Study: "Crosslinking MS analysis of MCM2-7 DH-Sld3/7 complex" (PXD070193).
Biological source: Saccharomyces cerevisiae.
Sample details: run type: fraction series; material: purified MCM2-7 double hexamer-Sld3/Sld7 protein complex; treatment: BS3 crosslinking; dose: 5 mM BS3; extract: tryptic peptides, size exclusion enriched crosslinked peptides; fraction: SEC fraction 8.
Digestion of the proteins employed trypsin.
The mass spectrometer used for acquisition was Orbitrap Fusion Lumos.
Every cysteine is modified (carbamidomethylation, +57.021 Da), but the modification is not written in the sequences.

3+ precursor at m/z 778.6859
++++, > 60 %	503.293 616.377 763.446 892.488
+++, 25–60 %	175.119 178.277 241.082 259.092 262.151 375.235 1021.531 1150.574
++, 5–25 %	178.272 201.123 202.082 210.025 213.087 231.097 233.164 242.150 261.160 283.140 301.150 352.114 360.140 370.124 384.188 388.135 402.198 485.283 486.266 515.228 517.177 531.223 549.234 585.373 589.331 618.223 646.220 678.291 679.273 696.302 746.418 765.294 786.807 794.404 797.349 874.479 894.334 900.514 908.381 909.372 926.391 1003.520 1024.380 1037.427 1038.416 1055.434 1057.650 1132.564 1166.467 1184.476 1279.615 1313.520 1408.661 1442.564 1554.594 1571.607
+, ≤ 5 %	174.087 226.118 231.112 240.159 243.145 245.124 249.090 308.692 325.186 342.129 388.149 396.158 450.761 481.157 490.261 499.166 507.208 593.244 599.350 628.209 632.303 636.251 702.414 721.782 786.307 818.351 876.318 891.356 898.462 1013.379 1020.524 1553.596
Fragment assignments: 175.119 = y(1), 262.151 = y(2), 375.235 = y(3), 503.293 = y(4), 616.377 = y(5), 308.692 = y(5)++, 763.446 = y(6), 892.488 = y(7), 1021.531 = y(8), 1150.574 = y(9), 1279.615 = y(10), 1408.661 = y(11), 202.082 = b(2), 301.150 = b(3), 402.198 = b(4), 549.234 = b(5), 696.302 = b(6), 797.349 = b(7), 926.391 = b(8), 1055.434 = b(9), 1184.476 = b(10), 1313.520 = b(11), 1442.564 = b(12), 1571.607 = b(13), 245.124 = y(2)-NH3, 485.283 = y(4)-H2O, 486.266 = y(4)-NH3, 243.145 = y(4)-H2O++, 599.350 = y(5)-NH3, 746.418 = y(6)-NH3, 874.479 = y(7)-H2O, 1003.520 = y(8)-H2O, 1132.564 = y(9)-H2O, 283.140 = b(3)-H2O, 384.188 = b(4)-H2O, 531.223 = b(5)-H2O, 632.303 = b(6)-CH4SO, 678.291 = b(6)-H2O, 679.273 = b(6)-NH3, 908.381 = b(8)-H2O, 909.372 = b(8)-NH3, 1037.427 = b(9)-H2O, 1038.416 = b(9)-NH3, 1166.467 = b(10)-H2O, 1553.596 = b(13)-H2O, 174.087 = a(2), 201.123 = int. VT, 213.087 = int. TE-H2O, 231.097 = int. TE, 233.164 = int. FL-CO, 241.082 = int. EE-H2O, 242.150 = int. LQ, 249.090 = int. TM[Oxidation], 259.092 = int. EE, 261.160 = int. FL, 342.129 = int. TEE-H2O, 360.140 = int. TEE, 370.124 = int. EEE-H2O, 388.135 = int. EEE, 396.158 = int. TM[Oxidation]F, 507.208 = int. FTEE, 517.177 = int. EEEE, 1554.594 = b(13)-H2O iso1
Best candidate: NSVTM[Oxidation]FTEEEEEEFLQLSR
Certainty: 98%
Mods: oxidation on M5; Elemental formula: C99H152N24O39S; Calculated mass: 2333.0369 Da; Error: -0.5 ppm; Share of listed intensity explained: 84%; Bonds covered: 17 of 18; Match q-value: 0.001; Protein: Minichromosome maintenance protein 5 (MCM5, P29496); Protein's organism: Saccharomyces cerevisiae; Peptide ends: one end was not made by the enzyme